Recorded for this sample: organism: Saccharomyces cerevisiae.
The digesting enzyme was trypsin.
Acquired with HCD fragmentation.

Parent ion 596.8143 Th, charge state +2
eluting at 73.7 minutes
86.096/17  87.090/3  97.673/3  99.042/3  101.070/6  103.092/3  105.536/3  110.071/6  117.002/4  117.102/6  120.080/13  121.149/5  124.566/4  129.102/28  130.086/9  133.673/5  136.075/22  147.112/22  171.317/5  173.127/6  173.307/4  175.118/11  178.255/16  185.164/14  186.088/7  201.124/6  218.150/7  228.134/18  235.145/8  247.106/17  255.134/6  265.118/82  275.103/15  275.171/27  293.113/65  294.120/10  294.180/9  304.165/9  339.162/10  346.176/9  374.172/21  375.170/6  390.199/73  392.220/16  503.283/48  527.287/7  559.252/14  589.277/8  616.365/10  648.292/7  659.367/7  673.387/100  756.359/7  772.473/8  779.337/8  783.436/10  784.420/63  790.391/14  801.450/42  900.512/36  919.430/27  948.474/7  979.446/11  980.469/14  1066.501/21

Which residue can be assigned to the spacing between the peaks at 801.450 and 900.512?
They sit 99.062 apart, and that matches valine (V) (residue mass 99.068).

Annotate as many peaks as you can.
y1 +K: 147.112
y2 +A: 218.150
y3 +G: 275.171
y8: 801.450
y9 +V: 900.512
b2 +EY: 293.113
y1-H2O: 129.102
y1-NH3: 130.086
y2-NH3: 201.124
y8-H2O: 783.436
y8-NH3: 784.420
y8-H2O++: 392.220
b2-H2O: 275.103
b3-H2O: 374.172
a2: 265.118
int LN: 228.134
immonium L/I: 86.096
immonium Y: 136.075

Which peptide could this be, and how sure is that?
EYVEGILNGAK
Match probability: 0.99

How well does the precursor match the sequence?
Theoretical m/z = 596.8141, thus error = +0.4 ppm.

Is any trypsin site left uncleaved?
No missed sites.

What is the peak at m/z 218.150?
Assignment for m/z 218.150: y2, i.e. the last 2 residues (AK), charge 1+.

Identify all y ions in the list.
y1, y2, y3, y8 and y9.